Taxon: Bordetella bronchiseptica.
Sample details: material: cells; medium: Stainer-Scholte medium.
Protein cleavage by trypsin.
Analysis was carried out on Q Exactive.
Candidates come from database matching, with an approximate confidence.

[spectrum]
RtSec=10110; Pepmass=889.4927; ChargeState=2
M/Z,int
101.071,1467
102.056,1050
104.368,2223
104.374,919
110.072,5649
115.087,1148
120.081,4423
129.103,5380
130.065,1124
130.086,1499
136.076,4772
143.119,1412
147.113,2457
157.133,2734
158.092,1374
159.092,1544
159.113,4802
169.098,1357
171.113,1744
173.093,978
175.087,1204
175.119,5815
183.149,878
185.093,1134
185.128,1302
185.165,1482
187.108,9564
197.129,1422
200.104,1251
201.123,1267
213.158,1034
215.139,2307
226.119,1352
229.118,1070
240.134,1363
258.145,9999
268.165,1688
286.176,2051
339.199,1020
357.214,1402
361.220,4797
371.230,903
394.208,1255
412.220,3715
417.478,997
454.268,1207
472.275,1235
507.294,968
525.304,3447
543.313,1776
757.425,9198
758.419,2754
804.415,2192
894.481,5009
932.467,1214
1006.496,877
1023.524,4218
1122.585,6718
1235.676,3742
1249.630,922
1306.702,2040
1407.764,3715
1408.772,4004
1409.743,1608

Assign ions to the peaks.
175.119 is y1 +R | 361.220 is y3 +SV | 757.425 is y7 | 894.481 is y8 +H | 1023.524 is y9 +E | 1122.585 is y10 +V | 1235.676 is y11 +I | 1306.702 is y12 +A | 1407.764 is y13 +T | 187.108 is b2 +SV | 258.145 is b3 +A | 371.230 is b4 +I | 472.275 is b5 +T | 543.313 is b6 +A | 158.092 is y1-NH3 | 1006.496 is y9-NH3 | 169.098 is b2-H2O | 240.134 is b3-H2O | 454.268 is b5-H2O | 525.304 is b6-H2O | 159.113 is a2 | 143.119 is VA-CO internal | 157.133 is AI-CO internal | 171.113 is VA internal | 173.093 is TA internal | 185.128 is AI internal | 185.165 is IV-CO internal | 197.129 is IT-H2O internal | 201.123 is VE-CO internal | 213.158 is IV internal | 215.139 is IT internal | 229.118 is VE internal | 268.165 is AIT-H2O internal | 286.176 is AIT internal | 357.214 is AITA internal | 102.056 is imm E | 110.072 is imm H | 1408.772 is y13 13C

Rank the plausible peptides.
SVAITAIVEHPALDSVR
Est. probability: 99%

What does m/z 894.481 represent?
m/z 894.481 is assigned as y8, that is, the last 8 residues (HPALDSVR), charge 1+.

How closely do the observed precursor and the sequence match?
The theoretical value, m/z 889.4940, yields a relative error of -1.4 ppm.

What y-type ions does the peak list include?
y1, y3, y7, y8, y9, y10, y11, y12 and y13.

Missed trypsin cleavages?
No, none.